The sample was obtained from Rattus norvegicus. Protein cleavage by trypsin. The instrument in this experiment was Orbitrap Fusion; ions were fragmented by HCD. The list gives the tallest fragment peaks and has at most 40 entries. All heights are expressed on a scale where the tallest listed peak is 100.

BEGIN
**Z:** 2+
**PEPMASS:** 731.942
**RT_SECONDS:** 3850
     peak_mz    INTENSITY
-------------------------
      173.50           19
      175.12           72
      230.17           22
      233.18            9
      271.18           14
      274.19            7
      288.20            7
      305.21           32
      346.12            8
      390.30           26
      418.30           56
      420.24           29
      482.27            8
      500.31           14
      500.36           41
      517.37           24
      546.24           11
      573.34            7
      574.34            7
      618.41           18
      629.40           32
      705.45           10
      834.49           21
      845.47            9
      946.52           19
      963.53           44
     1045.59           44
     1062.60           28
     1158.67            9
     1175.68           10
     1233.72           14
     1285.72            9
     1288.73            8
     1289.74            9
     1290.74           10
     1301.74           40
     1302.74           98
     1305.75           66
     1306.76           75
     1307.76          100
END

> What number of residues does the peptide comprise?
The peptide has 10 residues.

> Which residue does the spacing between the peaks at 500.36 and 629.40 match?
The gap comes to 129.04. The residue that fits is glutamate (E), residue mass 129.04.

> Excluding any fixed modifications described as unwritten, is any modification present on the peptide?
Yes. To report: a TMTpro tag on the N-terminus.

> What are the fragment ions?
- 175.12: y1
- 288.20: y2
- 500.36: y4
- 629.40: y5
- 845.47: y7
- 946.52: y8
- 1045.59: y9
- 418.30: b1
- 517.37: b2
- 618.41: b3
- 705.45: b4
- 834.49: b5
- 963.53: b6
- 1062.60: b7
- 1175.68: b8
- 271.18: y2-NH3
- 390.30: a1
- 346.12: internal SEE
- 305.21: whole tag

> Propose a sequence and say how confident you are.
(tmtpro)-IVTSEEVIIR
Match probability: 99%

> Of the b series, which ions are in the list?
b1, b2, b3, b4, b5, b6, b7 and b8.

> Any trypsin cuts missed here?
The peptide contains none.

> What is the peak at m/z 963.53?
m/z 963.53 is b6: the first 6 residues (IVTSEE), charge 1+.

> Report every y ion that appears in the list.
y1, y2, y4, y5, y7, y8 and y9.